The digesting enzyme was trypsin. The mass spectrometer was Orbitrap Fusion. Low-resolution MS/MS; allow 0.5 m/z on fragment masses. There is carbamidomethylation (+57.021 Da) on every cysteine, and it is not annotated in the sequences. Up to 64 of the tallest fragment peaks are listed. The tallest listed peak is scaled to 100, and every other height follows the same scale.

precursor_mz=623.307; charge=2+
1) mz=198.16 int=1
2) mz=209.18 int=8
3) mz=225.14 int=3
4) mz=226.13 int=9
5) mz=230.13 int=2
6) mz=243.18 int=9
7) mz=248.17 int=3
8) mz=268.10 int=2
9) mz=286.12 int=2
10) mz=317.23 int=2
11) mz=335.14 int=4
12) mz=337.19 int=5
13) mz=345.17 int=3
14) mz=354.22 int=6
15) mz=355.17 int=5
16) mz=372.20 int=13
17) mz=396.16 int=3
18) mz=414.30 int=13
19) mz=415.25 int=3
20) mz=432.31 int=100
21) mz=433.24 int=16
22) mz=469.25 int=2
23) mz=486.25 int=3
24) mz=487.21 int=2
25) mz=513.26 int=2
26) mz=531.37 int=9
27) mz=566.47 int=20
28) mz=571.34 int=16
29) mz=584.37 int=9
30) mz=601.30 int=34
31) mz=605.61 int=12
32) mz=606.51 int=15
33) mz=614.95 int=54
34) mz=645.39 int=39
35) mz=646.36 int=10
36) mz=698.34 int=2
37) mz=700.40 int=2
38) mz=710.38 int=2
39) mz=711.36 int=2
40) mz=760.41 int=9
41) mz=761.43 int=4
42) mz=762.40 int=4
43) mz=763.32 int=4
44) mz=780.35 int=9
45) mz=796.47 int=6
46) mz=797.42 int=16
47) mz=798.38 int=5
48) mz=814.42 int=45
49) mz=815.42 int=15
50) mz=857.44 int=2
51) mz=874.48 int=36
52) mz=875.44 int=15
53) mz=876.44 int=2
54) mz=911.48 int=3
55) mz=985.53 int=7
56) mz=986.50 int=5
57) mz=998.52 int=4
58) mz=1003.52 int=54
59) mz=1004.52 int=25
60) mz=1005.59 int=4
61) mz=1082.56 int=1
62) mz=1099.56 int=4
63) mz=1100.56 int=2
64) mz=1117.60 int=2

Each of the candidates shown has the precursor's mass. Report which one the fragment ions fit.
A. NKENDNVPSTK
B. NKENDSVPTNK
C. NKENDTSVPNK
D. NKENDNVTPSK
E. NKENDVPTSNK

A - NKENDNVPSTK. Matched b and y fragment ions: 17 for A, 11 for B, 11 for C, 13 for D and 13 for E.

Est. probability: 99%
Ions assigned: [(248.17, "y2 +TK"), (335.14, "y3 +S"), (432.31, "y4 +P"), (531.37, "y5 +V"), (645.39, "y6 +N"), (760.41, "y7 +D"), (874.48, "y8 +N"), (1003.52, "y9 +E"), (566.47, "y10++ +K"), (243.18, "b2 +NK"), (372.20, "b3 +E"), (486.25, "b4 +N"), (601.30, "b5 +D"), (814.42, "b7 +NV"), (911.48, "b8 +P"), (998.52, "b9 +S"), (1099.56, "b10 +T"), (230.13, "y2-H2O"), (317.23, "y3-H2O"), (414.30, "y4-H2O"), (857.44, "y8-NH3"), (985.53, "y9-H2O"), (225.14, "b2-H2O"), (226.13, "b2-NH3"), (354.22, "b3-H2O"), (469.25, "b4-NH3"), (698.34, "b6-NH3"), (796.47, "b7-H2O"), (797.42, "b7-NH3"), (1082.56, "b10-NH3"), (433.24, "y4 isotope"), (646.36, "y6 isotope"), (761.43, "y7 isotope"), (798.38, "b7-NH3 isotope"), (815.42, "b7 isotope"), (875.44, "y8 isotope"), (1004.52, "y9 isotope"), (1100.56, "b10 isotope")]